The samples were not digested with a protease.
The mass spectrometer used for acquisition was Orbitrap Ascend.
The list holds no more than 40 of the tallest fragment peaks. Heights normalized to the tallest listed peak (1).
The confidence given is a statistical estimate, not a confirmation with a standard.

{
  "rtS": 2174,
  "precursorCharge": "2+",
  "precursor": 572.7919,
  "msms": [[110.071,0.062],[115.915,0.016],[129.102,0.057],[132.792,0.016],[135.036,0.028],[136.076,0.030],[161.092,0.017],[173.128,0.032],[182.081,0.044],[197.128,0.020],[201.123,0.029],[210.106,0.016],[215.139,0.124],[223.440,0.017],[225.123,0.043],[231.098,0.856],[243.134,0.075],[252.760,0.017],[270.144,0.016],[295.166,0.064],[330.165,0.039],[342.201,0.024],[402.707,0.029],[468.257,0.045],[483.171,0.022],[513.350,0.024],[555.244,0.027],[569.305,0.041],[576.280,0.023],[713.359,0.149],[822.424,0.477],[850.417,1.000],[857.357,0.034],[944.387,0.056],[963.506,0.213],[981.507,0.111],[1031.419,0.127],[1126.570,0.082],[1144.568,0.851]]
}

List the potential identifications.
VTRPDSGHLY, probability 0.99

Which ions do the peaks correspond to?
110.071 [immonium H]; 136.076 [immonium Y]; 173.128 [a2]; 182.081 [y1]; 201.123 [b2]; 295.166 [y2]; 569.305 [b5]; 576.280 [y5]; 713.359 [b7]; 822.424 [a8]; 850.417 [b8]; 963.506 [b9]; 1144.568 [precursor]

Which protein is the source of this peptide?
Ribosomal protein S6 kinase alpha-1 (RPS6KA1, Q15418), residues 82 to 91.

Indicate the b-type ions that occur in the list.
b2, b5, b7, b8 and b9.

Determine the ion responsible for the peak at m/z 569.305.
m/z 569.305, ion b5, the first 5 residues (VTRPD), charge 1+.

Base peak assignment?
m/z 850.417 is identified as b8, representing the first 8 residues (VTRPDSGH), charge 1+.